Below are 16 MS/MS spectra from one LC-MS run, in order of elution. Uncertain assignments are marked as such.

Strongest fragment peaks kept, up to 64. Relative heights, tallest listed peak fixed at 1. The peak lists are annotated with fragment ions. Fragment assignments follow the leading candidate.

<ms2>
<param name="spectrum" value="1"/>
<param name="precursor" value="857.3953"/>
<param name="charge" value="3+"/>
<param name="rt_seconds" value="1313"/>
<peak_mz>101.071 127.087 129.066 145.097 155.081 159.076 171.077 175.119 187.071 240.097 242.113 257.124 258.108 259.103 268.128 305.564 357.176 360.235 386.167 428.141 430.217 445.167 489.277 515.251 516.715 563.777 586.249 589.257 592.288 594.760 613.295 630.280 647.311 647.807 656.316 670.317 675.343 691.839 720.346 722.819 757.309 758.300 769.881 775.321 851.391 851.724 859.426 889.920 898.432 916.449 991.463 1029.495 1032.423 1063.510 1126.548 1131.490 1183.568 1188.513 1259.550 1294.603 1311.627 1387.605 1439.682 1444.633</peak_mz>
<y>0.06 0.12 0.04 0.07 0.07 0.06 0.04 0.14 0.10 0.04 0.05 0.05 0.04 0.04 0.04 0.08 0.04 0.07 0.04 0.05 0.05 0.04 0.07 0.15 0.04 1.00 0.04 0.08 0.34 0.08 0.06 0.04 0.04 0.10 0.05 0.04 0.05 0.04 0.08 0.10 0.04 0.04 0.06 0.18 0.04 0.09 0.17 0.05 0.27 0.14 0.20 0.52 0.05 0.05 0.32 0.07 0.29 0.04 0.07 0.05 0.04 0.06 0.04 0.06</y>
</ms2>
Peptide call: no confident match

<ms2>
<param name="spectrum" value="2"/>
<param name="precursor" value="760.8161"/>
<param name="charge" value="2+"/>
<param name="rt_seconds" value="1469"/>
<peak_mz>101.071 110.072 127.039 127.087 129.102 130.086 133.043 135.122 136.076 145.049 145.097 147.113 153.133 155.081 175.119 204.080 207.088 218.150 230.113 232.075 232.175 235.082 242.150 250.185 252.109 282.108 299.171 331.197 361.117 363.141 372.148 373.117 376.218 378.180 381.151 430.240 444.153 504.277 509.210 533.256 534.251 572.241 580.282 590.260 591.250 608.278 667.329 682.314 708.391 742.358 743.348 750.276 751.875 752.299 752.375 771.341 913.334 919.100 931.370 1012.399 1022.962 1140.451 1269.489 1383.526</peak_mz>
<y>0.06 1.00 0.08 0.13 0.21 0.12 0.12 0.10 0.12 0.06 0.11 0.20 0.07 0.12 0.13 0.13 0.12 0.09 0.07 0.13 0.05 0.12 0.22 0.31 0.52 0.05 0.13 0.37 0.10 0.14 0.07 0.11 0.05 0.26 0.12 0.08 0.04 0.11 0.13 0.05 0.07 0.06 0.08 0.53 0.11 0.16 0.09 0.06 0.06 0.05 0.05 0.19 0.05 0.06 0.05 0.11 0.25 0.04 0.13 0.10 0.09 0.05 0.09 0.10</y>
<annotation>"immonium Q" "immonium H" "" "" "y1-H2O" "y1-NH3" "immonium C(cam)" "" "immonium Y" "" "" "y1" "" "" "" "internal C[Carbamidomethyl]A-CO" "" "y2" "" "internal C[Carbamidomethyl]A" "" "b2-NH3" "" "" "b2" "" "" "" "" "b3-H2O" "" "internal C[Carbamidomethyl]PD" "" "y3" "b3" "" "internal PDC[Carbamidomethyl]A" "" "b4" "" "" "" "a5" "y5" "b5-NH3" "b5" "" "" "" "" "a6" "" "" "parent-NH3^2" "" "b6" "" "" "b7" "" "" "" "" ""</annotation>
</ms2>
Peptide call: HNEQVYC[Carbamidomethyl]PDC[Carbamidomethyl]AK
Probability: 0.99

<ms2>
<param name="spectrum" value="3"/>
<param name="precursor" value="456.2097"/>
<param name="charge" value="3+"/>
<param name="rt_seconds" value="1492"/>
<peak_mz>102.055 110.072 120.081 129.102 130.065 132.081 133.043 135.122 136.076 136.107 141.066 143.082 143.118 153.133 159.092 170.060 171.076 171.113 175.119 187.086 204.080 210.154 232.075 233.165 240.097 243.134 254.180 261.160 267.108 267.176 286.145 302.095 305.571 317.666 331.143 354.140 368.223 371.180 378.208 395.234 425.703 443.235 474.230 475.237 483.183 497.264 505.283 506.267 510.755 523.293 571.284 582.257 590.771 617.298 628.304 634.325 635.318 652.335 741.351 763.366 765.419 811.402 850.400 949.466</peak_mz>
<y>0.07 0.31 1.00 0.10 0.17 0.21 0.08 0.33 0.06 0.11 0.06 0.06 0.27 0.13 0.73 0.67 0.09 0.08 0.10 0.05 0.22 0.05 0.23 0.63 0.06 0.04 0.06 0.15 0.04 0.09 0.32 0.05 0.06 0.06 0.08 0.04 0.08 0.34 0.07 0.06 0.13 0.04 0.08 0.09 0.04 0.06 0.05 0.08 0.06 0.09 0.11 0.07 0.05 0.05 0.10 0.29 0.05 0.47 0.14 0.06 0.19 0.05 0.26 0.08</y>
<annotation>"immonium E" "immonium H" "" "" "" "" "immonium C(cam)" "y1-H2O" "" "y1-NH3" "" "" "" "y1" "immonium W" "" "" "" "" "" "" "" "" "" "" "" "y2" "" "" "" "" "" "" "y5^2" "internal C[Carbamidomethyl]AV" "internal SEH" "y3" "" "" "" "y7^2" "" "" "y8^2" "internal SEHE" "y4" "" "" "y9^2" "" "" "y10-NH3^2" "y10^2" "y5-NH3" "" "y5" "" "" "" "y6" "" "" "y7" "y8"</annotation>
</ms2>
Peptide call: WC[Carbamidomethyl]AVSEHENTK[Label:13C(6)]
Probability: 0.99

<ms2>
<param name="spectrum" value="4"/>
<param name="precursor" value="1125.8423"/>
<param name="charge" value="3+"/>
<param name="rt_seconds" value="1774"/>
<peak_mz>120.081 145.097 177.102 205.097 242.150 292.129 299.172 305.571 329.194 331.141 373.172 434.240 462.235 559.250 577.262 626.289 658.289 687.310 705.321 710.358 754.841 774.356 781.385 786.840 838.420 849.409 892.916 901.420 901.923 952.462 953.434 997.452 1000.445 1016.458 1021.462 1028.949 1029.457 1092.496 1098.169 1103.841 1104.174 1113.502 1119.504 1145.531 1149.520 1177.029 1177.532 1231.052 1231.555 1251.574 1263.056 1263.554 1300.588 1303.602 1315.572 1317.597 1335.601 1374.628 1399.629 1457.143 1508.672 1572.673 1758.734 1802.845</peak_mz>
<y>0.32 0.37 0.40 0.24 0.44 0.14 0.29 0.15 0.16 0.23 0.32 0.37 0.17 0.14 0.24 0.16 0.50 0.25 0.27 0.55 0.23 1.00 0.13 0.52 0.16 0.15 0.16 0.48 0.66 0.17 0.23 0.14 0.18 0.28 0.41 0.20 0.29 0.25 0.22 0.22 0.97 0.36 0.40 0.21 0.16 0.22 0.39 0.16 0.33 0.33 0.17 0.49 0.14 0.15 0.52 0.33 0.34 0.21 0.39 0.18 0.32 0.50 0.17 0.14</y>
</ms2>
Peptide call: not identified

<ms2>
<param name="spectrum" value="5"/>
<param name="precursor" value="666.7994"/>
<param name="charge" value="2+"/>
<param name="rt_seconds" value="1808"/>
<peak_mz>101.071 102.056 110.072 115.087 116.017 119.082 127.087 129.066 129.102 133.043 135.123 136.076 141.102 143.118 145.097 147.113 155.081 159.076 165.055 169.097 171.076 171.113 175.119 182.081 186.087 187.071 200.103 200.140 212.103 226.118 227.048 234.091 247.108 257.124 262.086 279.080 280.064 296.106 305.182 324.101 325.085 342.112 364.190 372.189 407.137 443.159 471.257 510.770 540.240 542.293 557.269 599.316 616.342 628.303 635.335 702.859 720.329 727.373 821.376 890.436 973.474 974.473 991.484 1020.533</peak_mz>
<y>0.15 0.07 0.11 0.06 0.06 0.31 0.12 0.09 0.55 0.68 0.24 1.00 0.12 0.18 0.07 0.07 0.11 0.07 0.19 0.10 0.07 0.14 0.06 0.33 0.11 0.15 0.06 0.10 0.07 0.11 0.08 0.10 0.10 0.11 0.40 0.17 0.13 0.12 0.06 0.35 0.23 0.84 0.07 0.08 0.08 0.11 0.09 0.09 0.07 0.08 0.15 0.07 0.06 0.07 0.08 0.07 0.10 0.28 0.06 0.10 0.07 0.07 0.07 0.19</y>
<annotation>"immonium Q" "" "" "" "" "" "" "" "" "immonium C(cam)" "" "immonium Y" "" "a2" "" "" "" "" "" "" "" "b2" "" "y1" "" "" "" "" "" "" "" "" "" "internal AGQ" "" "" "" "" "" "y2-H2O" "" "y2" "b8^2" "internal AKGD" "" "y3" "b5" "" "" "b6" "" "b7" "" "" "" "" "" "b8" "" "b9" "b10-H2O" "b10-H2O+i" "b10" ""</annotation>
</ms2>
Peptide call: VAKGDAGQYTC[Carbamidomethyl]Y
Probability: 0.99

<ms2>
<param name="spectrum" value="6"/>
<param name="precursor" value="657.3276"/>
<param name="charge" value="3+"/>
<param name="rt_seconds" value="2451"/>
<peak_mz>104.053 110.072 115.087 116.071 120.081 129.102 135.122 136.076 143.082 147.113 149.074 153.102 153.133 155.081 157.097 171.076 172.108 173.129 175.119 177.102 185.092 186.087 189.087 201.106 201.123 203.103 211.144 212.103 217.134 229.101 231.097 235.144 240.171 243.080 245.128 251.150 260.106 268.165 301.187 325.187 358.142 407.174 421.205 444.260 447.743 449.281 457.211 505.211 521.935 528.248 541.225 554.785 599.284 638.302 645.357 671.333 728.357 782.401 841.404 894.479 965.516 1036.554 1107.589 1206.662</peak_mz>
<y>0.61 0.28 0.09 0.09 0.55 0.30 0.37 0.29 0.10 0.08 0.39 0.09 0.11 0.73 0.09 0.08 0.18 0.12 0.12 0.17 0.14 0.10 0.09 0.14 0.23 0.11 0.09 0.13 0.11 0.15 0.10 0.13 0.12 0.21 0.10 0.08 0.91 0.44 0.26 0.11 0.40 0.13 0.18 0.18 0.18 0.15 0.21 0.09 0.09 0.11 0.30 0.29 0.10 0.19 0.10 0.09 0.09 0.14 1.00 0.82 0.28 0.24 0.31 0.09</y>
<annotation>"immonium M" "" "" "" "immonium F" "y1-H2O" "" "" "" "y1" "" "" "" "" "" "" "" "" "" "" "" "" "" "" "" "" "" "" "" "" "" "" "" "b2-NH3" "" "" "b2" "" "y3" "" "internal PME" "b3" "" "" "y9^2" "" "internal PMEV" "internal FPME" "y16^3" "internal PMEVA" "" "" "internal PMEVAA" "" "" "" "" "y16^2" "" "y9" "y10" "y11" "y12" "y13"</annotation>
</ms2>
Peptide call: MQFPMEVAAAP[Oxidation]GRP[Oxidation]GPPGK
Probability: 0.60

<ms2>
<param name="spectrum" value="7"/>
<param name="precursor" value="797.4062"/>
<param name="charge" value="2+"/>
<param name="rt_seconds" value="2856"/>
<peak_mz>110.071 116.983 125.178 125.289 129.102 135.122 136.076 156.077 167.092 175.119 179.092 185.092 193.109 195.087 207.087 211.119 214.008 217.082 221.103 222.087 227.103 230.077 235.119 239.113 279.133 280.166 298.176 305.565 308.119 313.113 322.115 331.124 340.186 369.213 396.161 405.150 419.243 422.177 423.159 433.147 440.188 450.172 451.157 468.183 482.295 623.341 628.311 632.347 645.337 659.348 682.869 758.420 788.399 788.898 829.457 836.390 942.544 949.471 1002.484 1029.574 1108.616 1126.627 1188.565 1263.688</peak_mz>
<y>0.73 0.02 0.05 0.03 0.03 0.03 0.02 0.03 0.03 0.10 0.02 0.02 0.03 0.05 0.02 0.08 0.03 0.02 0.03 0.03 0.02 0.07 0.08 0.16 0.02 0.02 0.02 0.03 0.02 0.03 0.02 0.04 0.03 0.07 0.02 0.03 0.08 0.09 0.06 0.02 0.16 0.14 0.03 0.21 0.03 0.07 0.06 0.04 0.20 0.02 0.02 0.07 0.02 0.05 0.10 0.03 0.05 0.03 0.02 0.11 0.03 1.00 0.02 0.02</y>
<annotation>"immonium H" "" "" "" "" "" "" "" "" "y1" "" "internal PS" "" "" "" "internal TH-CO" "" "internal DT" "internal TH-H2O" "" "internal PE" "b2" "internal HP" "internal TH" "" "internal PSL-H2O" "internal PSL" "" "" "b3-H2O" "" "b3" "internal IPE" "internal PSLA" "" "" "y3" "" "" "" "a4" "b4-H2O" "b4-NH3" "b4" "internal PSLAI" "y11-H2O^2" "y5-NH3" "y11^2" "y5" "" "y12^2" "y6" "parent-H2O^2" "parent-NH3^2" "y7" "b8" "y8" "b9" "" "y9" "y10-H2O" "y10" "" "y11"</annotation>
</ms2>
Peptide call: NDTHPSLAIPELMR
Probability: 0.99

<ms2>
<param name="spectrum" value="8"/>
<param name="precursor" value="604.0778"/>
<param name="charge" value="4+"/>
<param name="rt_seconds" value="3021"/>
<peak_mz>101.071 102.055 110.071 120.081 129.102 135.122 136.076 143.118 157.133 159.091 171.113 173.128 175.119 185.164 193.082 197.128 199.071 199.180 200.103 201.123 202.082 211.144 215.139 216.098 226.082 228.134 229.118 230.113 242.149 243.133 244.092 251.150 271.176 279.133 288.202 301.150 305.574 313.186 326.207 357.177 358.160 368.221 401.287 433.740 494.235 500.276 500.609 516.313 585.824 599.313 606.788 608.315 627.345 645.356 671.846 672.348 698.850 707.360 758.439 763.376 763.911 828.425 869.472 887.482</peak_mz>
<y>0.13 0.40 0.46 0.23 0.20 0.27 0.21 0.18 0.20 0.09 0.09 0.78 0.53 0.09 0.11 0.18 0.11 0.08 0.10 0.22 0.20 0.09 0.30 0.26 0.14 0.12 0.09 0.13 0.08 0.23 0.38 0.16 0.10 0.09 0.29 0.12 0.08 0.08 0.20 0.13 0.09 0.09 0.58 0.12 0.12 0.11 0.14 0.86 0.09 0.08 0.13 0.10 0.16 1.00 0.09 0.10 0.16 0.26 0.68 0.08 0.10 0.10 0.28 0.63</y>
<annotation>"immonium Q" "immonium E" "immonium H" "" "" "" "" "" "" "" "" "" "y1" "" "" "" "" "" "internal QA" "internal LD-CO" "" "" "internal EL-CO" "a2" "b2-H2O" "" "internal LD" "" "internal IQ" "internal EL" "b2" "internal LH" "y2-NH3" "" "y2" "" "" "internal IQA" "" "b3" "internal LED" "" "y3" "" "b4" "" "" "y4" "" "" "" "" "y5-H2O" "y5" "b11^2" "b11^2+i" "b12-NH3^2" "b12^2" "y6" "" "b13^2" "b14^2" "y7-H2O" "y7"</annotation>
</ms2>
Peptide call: NELHLDHNKIQAIELEDLLR
Probability: 0.99

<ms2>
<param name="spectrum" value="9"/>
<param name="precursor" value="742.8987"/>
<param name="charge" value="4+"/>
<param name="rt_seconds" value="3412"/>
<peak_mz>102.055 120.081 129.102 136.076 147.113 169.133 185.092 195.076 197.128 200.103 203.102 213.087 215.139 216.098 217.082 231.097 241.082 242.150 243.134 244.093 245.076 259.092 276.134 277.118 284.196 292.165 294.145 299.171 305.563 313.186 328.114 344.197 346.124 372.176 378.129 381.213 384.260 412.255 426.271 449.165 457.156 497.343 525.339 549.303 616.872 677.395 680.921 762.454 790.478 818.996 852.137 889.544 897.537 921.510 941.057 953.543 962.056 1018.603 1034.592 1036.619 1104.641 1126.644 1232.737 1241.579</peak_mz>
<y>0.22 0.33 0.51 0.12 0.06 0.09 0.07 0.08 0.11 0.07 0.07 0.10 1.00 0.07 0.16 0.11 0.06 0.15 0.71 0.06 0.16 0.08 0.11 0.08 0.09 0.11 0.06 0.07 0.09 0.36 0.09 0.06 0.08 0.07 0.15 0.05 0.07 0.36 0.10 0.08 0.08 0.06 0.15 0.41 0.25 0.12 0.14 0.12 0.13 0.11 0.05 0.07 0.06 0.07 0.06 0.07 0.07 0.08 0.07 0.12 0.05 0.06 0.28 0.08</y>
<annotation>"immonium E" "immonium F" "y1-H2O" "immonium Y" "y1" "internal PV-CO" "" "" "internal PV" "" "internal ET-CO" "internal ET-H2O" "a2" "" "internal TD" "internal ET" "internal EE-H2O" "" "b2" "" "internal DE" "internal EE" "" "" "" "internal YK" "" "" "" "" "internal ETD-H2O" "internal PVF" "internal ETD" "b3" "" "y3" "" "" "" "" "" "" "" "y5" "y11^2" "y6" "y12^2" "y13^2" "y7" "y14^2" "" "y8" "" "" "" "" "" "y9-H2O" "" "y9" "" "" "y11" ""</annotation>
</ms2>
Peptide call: LEETDESQ[Deamidated]LERLYKPVFVLKPASFK via the M+1 peak
Probability: 0.70
Next best: LEETDESQLERLYKPVFVLKPASFK via the M+2 peak (0.20)
The 1 Da shift has two readings: isotope or deamidation.

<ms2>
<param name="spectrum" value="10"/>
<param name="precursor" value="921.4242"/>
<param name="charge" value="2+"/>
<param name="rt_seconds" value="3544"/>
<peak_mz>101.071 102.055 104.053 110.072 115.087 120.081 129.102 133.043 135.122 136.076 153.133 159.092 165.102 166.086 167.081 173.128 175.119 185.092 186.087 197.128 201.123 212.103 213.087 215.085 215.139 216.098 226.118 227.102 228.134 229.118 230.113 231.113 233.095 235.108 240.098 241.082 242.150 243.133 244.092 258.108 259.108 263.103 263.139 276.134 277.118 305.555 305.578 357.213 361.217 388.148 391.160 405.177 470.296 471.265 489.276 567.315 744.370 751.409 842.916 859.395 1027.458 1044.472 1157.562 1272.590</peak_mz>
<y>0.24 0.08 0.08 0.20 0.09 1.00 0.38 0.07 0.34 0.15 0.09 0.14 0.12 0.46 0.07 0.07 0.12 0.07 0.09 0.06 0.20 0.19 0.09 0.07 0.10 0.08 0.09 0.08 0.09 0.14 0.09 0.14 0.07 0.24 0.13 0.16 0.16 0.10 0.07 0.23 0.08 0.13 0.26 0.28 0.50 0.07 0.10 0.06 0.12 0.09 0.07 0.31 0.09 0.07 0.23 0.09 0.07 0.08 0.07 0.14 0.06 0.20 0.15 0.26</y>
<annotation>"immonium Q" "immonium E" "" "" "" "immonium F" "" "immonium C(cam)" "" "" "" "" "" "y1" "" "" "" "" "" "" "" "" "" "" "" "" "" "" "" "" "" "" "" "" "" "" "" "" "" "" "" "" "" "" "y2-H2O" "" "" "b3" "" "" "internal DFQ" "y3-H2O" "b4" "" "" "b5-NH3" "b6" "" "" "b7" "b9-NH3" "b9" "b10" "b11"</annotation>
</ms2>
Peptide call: KLDLNC[Carbamidomethyl]DGQLDFQEF
Probability: 0.99

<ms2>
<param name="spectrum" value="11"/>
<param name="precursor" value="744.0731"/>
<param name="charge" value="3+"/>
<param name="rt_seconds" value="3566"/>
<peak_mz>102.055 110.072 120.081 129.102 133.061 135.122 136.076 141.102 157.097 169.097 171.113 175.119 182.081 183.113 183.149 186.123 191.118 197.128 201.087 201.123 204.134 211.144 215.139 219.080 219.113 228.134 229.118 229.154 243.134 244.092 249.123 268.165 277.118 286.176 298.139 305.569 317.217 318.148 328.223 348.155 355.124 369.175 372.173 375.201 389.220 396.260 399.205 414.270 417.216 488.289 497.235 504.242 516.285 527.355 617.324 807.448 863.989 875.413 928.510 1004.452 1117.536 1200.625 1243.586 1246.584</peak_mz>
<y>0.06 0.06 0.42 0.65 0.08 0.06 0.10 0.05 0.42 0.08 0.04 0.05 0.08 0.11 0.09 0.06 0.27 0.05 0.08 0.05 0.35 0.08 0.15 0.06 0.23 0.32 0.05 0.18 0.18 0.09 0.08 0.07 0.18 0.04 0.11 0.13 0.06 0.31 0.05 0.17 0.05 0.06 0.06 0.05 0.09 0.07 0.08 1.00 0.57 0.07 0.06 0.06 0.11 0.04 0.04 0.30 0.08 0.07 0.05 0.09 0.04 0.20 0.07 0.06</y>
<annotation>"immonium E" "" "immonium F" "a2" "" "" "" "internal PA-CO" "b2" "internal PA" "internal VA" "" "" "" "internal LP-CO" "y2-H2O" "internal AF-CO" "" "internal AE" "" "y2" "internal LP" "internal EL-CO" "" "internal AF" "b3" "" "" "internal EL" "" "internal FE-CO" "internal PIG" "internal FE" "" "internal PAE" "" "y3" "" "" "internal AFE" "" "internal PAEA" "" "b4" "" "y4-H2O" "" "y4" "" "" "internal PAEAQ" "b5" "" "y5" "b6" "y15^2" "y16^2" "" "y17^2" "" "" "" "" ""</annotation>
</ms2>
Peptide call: GVAFELPAEAQSKDFLIPIGK
Probability: 0.90

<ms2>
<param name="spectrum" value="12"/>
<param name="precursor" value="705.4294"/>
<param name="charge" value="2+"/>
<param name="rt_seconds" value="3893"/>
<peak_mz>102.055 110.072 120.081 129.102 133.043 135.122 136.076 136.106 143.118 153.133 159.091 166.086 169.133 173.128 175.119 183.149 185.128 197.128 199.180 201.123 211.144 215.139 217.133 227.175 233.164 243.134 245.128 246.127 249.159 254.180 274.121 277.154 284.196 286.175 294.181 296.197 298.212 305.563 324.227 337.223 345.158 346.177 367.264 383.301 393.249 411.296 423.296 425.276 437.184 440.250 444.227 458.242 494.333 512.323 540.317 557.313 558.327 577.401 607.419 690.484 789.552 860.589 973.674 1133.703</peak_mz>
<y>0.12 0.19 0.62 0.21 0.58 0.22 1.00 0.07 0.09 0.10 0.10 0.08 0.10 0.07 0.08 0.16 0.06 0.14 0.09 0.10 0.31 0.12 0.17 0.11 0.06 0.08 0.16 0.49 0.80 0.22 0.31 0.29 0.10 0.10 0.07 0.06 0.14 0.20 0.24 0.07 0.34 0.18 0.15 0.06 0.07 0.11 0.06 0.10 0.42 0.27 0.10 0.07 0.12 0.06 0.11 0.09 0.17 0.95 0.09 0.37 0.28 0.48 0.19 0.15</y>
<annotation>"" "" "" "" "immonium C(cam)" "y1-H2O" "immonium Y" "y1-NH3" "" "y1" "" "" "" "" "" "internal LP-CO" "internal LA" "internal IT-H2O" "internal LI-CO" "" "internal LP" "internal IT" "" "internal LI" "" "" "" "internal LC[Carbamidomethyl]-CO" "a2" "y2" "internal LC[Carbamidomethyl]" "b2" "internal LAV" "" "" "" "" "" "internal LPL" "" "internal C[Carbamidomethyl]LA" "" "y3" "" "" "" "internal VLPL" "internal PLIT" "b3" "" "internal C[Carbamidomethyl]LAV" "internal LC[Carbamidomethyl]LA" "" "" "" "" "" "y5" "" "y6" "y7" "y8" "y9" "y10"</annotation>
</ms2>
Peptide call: YLC[Carbamidomethyl]LAVLPLITK[Label:13C(6)]
Probability: 0.99

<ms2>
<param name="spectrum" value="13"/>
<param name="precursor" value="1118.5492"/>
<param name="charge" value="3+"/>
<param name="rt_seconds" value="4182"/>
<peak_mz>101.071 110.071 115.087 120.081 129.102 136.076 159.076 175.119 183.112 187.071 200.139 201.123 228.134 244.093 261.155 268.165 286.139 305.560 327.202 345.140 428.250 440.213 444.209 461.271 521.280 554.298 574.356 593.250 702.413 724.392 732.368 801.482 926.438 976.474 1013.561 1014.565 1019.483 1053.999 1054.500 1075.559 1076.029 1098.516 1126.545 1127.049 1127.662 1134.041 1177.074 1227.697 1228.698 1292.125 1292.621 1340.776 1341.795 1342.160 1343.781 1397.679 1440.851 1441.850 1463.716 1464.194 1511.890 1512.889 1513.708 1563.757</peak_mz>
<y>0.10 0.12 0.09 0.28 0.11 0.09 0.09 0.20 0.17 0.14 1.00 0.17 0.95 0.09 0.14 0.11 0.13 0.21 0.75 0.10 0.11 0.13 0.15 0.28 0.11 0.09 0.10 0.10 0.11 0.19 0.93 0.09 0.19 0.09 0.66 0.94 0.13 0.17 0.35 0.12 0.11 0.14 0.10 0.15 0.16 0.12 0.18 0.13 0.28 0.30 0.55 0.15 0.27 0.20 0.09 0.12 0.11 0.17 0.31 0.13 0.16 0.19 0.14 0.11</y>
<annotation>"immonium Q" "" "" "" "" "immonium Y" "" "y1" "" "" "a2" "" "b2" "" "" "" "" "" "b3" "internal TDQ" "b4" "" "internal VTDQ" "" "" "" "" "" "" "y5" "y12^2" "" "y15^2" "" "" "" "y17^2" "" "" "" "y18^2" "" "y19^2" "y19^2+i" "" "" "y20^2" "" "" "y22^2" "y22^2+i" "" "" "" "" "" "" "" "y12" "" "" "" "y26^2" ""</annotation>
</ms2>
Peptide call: NLVTDQVTETTLSVSWDPVEADIDRYMVR via the M+1 peak
Probability: 0.90

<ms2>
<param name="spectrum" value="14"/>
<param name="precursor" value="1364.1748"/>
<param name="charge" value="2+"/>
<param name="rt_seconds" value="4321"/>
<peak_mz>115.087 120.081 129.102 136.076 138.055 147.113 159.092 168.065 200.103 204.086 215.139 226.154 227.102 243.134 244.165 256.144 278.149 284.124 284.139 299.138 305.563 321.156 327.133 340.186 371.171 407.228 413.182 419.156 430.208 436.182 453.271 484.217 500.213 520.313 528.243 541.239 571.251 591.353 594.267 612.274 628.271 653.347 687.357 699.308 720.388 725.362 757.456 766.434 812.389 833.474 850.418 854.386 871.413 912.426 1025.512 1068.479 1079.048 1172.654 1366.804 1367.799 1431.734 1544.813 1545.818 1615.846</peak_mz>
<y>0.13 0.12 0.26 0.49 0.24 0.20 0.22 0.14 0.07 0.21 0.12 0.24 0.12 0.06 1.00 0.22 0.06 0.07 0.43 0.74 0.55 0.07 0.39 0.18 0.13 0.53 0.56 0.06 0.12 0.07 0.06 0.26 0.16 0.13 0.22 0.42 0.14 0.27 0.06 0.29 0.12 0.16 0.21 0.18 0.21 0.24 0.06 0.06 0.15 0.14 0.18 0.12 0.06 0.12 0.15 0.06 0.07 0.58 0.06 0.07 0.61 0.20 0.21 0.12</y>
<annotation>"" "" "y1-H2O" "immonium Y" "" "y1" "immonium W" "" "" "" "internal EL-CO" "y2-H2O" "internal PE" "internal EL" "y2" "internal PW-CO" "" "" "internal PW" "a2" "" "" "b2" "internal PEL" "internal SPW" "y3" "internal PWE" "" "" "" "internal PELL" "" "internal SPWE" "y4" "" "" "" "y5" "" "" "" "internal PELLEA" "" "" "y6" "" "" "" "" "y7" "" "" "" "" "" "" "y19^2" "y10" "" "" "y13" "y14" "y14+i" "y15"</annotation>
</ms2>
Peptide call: YYRSPWEQ[Deamidated]AIGSDPELLEALYPK via the M+1 peak
Probability: 0.65
Next best: YYRSPWEQAIGSDPELLEALYPK via the M+2 peak (0.25)
The 1 Da shift has two readings: isotope or deamidation.

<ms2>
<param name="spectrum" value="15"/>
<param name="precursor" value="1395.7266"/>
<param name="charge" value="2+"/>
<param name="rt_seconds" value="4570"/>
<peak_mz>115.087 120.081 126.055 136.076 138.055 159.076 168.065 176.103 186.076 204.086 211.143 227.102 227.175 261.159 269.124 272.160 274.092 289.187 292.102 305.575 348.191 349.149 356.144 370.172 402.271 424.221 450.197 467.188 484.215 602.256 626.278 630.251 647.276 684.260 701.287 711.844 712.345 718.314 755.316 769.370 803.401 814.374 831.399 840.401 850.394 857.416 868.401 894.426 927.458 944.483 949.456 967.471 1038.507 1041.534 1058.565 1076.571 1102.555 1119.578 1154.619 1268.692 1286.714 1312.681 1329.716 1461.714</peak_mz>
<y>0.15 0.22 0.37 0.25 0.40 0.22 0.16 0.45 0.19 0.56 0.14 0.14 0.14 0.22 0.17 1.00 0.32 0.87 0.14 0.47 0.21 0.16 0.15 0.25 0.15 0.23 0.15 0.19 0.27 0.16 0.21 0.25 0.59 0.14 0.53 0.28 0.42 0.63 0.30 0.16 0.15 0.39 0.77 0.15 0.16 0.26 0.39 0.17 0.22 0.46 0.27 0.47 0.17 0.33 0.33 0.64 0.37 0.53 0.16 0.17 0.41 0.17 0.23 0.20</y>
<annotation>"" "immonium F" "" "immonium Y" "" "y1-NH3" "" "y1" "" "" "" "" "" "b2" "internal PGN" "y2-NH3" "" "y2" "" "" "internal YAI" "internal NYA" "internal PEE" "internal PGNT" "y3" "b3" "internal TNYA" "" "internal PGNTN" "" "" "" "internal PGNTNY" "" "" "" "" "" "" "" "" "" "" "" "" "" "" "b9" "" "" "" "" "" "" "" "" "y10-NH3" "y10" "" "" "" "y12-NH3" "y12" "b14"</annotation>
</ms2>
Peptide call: LFYAPTSGGPEELVPIPGNTNYAILR[Deamidated]
Probability: 0.40

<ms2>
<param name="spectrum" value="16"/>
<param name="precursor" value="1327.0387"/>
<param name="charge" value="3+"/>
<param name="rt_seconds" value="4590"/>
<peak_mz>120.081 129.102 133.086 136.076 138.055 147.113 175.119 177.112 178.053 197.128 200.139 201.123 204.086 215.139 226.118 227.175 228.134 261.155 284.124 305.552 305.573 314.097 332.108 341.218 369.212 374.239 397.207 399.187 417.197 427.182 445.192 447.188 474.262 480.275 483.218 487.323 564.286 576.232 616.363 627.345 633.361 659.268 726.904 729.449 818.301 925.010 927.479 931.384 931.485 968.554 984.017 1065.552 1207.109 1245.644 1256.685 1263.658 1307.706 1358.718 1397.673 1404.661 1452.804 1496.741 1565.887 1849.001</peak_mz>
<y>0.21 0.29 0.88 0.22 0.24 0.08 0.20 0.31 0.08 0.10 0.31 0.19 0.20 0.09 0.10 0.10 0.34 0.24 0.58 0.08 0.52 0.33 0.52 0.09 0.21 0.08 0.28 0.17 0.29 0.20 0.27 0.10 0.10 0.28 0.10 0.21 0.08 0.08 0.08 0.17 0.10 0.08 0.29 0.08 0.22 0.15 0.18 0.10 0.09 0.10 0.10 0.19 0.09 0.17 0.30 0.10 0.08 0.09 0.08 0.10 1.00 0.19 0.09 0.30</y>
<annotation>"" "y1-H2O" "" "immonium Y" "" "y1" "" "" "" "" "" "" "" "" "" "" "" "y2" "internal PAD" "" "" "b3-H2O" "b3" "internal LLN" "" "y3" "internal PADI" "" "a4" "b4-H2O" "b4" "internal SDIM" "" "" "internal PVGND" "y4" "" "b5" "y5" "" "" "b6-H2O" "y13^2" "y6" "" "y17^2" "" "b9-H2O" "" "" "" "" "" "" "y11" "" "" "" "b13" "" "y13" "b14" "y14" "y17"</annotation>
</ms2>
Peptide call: ESDIMTTNGVIHVVDKLLYPADIPVGNDQLLELLNK via the M+2 peak
Probability: 0.55
Next best: ESDIMTTN[Deamidated]GVIHVVDKLLYPADIPVGNDQLLELLNK via the M+1 peak (0.30)
The 1 Da shift has two readings: isotope or deamidation.

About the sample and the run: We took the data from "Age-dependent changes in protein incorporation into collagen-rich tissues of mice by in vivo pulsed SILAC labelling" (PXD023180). This one is from Mus musculus. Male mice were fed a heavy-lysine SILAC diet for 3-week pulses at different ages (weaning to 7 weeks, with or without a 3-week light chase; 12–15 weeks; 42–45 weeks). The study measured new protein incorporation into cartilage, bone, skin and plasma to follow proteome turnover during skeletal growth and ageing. Experimental condition: treatment: pulsed SILAC heavy lysine diet. Digest: trypsin. Precursor fragmentation: HCD.